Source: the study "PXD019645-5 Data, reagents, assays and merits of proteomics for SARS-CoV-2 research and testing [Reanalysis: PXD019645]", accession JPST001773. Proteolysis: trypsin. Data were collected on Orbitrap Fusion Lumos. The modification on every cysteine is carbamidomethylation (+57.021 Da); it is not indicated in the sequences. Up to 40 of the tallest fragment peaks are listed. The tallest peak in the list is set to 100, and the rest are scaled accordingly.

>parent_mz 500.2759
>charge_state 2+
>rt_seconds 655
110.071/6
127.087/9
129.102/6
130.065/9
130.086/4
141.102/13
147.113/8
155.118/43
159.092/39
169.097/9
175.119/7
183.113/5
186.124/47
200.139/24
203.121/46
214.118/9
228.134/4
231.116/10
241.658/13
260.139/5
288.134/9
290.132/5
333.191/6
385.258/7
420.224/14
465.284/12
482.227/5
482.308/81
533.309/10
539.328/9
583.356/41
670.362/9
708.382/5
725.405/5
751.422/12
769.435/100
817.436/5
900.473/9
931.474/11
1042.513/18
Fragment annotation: 769.435 is y6+ | 482.308 is y4+ | 203.121 is a2+ | 583.356 is y5+ | 159.092 is immonium W | 241.658 is y4++ | 465.284 is y4-NH3+ | 751.422 is y6-H2O+ | 231.116 is b2+ | 288.134 is internal WT | 900.473 is y7+ | 385.258 is y3+ | 175.119 is y1+ | 260.139 is internal WT-CO
Suggested sequence: VMWTPPLR 99%
Modifications: none | Molecular formula: C47H74N12O10S | Precursor error: +0.1 ppm | Share of listed intensity explained: 57% | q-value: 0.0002 | Measured neutral mass: 998.537 Da